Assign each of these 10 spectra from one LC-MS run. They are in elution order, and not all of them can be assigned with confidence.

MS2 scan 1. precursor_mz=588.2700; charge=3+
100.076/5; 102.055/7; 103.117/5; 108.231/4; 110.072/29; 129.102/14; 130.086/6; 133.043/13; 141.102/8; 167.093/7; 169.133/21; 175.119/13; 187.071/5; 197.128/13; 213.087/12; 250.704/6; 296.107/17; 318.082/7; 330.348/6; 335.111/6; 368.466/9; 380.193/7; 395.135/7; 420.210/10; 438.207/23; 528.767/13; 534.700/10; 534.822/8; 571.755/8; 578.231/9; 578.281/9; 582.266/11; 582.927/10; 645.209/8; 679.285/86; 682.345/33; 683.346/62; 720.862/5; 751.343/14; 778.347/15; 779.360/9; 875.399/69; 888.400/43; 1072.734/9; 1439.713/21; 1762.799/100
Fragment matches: E immonium (102.055) | H immonium (110.072) | C(cam) immonium (133.043) | y1 (175.119) | int(LEH) (380.193) | y8++ (438.207) | y5 (578.231) | precursor-H2O+++ (582.266) | y6 (679.285) | b5 (751.343) | y7 (778.347) | y8 (875.399) | b6 (888.400) | precursor (1762.799)
Likeliest peptide: [Carbamidomethyl]-C[Carbamidomethyl]YKLEHPVTGC[Carbamidomethyl]GER
Certainty: 0.30
Competing matches: C[Carbamidomethyl]YK[Carbamidomethyl]LEHPVTGC[Carbamidomethyl]GER, probability 0.25; C[Carbamidomethyl]YKLE[Carbamidomethyl]HPVTGC[Carbamidomethyl]GER, probability 0.20; another sequence or form, probability 0.25
Same sequence; the site is what is uncertain.
Neutral mass: 1761.788 Da

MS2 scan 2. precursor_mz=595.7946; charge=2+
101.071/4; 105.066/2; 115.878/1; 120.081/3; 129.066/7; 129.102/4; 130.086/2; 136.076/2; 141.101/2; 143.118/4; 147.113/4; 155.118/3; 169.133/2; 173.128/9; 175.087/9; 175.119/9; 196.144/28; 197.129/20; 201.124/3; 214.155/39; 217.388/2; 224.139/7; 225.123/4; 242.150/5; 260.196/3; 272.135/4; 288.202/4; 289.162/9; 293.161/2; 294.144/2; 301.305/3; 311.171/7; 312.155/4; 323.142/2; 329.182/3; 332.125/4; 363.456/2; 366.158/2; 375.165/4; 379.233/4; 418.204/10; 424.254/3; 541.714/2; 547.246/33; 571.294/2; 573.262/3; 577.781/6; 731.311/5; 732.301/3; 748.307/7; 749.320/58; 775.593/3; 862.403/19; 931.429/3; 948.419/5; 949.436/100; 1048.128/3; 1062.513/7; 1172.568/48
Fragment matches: a1 (101.071) | int(IS-CO) (173.128) | y1 (175.119) | int(IS) (201.124) | a2 (214.155) | b2-H2O (224.139) | b2-NH3 (225.123) | b2 (242.150) | y2-NH3 (272.135) | y2 (289.162) | b3-H2O (311.171) | b3-NH3 (312.155) | b3 (329.182) | int(W[Oxidation]E) (332.125) | y5-H2O++ (366.158) | y5++ (375.165) | y3 (418.204) | b4-H2O (424.254) | y4 (547.246) | y5-H2O (731.311) | y5-NH3 (732.301) | y5 (749.320) | y6 (862.403) | y7-H2O (931.429) | y7 (949.436) | y8 (1062.513)
Likeliest peptide: QISIW[Oxidation]EENR
Certainty: 0.90
Competing matches: -
Formula: C51H79N15O18 | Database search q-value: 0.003 | Neutral mass: 1189.575 Da

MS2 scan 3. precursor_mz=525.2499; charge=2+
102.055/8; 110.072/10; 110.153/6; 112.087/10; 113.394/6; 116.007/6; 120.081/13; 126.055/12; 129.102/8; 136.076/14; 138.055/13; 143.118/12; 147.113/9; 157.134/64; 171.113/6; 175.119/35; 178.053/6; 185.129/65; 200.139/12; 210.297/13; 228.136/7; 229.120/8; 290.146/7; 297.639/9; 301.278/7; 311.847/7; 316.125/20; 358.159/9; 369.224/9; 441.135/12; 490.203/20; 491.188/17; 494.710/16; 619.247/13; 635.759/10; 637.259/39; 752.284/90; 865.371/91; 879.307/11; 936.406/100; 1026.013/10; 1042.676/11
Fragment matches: E immonium (102.055) | R-NH3 immonium (112.087) | a2 (157.134) | y1 (175.119) | b2 (185.129) | int(ID) (229.120) | y2 (290.146) | int(IDE) (358.159) | y3-H2O (490.203) | y3-NH3 (491.188) | y4-H2O (619.247) | y4 (637.259) | y5 (752.284) | y6 (865.371) | y7 (936.406)
Likeliest peptide: IAIDEW[Dioxidation]DR
Certainty: 0.90
Competing matches: -
Formula: C45H68N12O17 | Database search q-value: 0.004 | Neutral mass: 1048.485 Da

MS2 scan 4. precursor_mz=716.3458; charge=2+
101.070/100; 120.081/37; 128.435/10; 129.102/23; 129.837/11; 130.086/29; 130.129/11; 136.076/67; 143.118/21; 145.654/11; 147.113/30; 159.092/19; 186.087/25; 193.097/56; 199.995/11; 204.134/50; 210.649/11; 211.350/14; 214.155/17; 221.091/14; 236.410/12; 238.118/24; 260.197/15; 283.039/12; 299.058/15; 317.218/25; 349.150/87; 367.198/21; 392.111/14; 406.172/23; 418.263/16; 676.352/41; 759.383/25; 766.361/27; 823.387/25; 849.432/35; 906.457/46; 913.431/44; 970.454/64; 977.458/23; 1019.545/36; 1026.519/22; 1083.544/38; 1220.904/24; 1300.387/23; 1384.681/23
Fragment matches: Q immonium (101.070) | F immonium (120.081) | y1-H2O (129.102) | y1-NH3 (130.086) | Y immonium (136.076) | y1 (147.113) | a2 (193.097) | b2 (221.091) | y2 (260.197) | b3 (349.150) | y5 (676.352) | y6 (823.387) | y7-CH4SO (906.457) | y7 (970.454) | y8-CH4SO (1019.545) | y8 (1083.544)
Likeliest peptide: YGQLFM[Oxidation]EE[Carbamidomethyl]TLK
Certainty: 0.25
Competing matches: YGQLFM[Oxidation]E[Carbamidomethyl]ETLK, probability 0.25; another sequence or form, probability 0.50
Same sequence; the site is what is uncertain.
Neutral mass: 1430.677 Da

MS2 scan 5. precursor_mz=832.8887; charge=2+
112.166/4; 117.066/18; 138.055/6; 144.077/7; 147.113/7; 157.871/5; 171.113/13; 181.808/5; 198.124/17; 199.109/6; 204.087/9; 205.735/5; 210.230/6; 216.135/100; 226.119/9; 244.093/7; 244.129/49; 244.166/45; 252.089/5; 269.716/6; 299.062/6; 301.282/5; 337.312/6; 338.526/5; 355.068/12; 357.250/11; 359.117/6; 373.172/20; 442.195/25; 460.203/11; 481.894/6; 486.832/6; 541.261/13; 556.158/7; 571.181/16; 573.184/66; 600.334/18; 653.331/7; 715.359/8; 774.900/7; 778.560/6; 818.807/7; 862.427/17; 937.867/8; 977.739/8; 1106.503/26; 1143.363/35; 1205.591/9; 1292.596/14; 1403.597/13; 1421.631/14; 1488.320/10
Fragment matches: a1 (117.066) | y1 (147.113) | a2 (216.135) | b2-H2O (226.119) | int(NE) (244.093) | b2 (244.129) | y2 (244.166) | y3 (357.250) | int(DNE) (359.117) | b3 (373.172) | b4-H2O (442.195) | b4 (460.203) | b5-H2O (541.261) | y5 (600.334) | y6 (715.359) | y7 (862.427) | y9 (1106.503) | y11 (1292.596) | b12-H2O (1403.597)
Likeliest peptide: [Carbamidomethyl]-SVESVEDFDNEIPK
Certainty: 0.70
Competing matches: another sequence or form, probability 0.30
Neutral mass: 1663.763 Da

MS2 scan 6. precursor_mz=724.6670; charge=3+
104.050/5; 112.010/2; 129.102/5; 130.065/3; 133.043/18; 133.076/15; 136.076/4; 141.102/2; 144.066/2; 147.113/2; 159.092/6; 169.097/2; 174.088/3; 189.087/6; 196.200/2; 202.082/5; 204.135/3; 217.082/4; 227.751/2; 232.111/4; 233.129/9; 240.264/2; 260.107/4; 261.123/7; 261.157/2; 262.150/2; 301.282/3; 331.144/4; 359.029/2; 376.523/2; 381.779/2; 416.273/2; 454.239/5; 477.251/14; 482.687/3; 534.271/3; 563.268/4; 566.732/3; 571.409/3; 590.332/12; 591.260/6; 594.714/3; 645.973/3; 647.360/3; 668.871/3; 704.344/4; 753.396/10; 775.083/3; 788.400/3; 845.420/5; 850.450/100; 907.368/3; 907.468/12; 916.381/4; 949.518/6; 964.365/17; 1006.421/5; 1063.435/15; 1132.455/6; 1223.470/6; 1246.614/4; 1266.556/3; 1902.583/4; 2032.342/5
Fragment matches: y1-H2O (129.102) | C(cam) immonium (133.043) | Y immonium (136.076) | y1 (147.113) | a2 (189.087) | b2 (217.082) | int(VC[Carbamidomethyl]-CO) (232.111) | int(PY-CO) (233.129) | int(VC[Carbamidomethyl]) (260.107) | int(PY) (261.123) | int(LGC[Carbamidomethyl]) (331.144) | y4 (477.251) | b8++ (482.687) | y5 (590.332) | int(PYLGC[Carbamidomethyl]) (591.260) | int(PYLGC[Carbamidomethyl]I) (704.344) | y6 (753.396) | y7 (850.450) | y8 (949.518) | b8 (964.365) | b9 (1063.435) | b10 (1223.470)
Likeliest peptide: DTDC[Carbamidomethyl]TK[Carbamidomethyl]GEVC[Carbamidomethyl]VPYLGC[Carbamidomethyl]IK
Certainty: 0.30
Competing matches: DTDC[Carbamidomethyl]TKGE[Carbamidomethyl]VC[Carbamidomethyl]VPYLGC[Carbamidomethyl]IK, probability 0.20; DTD[Carbamidomethyl]C[Carbamidomethyl]TKGEVC[Carbamidomethyl]VPYLGC[Carbamidomethyl]IK, probability 0.20; another sequence or form, probability 0.30
Same sequence; the site is what is uncertain.
Neutral mass: 2170.979 Da

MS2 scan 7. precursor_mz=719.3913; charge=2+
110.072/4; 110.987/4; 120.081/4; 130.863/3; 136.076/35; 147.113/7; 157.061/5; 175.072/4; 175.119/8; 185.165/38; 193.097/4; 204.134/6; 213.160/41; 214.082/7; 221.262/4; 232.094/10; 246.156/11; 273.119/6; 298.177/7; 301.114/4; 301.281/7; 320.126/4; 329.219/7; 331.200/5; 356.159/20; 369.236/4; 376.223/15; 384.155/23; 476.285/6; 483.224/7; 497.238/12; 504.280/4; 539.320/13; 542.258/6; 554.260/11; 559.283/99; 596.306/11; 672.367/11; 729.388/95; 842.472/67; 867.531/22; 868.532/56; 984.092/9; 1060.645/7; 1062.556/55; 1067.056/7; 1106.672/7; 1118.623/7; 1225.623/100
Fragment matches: nothing assigned
Likeliest peptide: no reliable match
Neutral mass: 1436.768 Da

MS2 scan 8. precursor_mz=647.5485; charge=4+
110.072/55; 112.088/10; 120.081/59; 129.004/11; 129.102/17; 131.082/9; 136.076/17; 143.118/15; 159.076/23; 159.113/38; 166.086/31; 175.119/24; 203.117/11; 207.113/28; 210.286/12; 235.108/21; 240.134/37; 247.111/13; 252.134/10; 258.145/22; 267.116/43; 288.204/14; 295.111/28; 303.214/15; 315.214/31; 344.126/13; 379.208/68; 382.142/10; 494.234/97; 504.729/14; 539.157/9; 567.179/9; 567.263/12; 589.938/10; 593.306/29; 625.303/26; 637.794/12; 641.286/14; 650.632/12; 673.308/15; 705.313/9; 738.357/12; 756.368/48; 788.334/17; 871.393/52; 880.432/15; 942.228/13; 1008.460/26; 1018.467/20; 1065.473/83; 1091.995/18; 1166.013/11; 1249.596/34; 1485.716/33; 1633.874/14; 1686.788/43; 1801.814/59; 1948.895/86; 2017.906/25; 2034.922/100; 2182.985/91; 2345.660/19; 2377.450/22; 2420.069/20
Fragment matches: H immonium (110.072) | R-NH3 immonium (112.088) | F immonium (120.081) | a2 (131.082) | Y immonium (136.076) | b2 (159.076) | y1 (175.119) | int(FS-CO) (207.113) | int(FS) (235.108) | b3-H2O (240.134) | int(VM[Oxidation]) (247.111) | b3 (258.145) | int(M[Oxidation]F-CO) (267.116) | int(M[Oxidation]F) (295.111) | y3 (379.208) | int(M[Oxidation]FS) (382.142) | y4 (494.234) | y8++ (504.729) | y5 (593.306) | y11++ (625.303) | b13++ (705.313) | y6 (756.368) | y7 (871.393) | y8 (1008.460) | y18++ (1018.467) | y9 (1065.473) | y19++ (1091.995) | y11 (1249.596) | y13 (1485.716) | y15 (1686.788) | y16 (1801.814) | y17 (1948.895) | y18-H2O (2017.906) | y19 (2182.985)
Likeliest peptide: ASVM[Oxidation]FSFDNSHVAIGHDYVN[Deamidated]GFR
Certainty: 0.98
Competing matches: -
Formula: C115H163N31O36S | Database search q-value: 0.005 | Neutral mass: 2586.165 Da

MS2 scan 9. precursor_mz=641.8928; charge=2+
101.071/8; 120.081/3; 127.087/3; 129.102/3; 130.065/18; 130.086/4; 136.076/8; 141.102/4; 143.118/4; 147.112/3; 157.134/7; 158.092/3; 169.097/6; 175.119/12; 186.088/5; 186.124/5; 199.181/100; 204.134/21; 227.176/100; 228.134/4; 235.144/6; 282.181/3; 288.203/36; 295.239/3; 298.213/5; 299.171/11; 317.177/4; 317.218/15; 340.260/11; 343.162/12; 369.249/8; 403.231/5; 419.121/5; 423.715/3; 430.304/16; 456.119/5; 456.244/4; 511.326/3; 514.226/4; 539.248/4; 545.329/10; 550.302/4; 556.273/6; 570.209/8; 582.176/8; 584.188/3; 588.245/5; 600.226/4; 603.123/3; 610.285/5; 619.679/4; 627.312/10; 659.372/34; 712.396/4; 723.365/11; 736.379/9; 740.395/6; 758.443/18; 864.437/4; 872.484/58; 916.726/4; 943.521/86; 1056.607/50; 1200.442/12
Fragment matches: nothing assigned
Likeliest peptide: no confident match
Neutral mass: 1281.771 Da

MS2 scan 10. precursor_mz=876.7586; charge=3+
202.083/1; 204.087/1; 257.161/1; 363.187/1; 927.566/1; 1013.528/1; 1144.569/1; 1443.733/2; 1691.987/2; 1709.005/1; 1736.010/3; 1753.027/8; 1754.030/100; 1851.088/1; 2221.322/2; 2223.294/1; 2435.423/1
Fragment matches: b2 (202.083) | y3 (363.187) | y8 (1013.528) | y9 (1144.569)
Likeliest peptide: NSADTISSYFVGK[Glutaryl]MYFNLIDTK
Certainty: 0.35
Competing matches: another sequence or form, probability 0.65
Neutral mass: 2627.254 Da

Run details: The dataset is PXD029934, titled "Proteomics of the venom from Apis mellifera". Species of origin: Apis mellifera. Proteo-transcriptomic and comparative genomic study of the origin of bee venom genes across hymenopteran genomes. This dataset holds a single shotgun proteomics run of crude honeybee venom used to validate transcriptome-predicted venom proteins. Crude venom squeezed from glands and reservoirs into water; reduced, alkylated, trypsin-digested, desalted on C18; nano-LC on Acclaim PepMap C18 (123 min gradient) with Q Exactive HF-X, label-free data-dependent acquisition. Experimental condition: material: crude venom. Digest: trypsin. Measured on Q Exactive HF-X.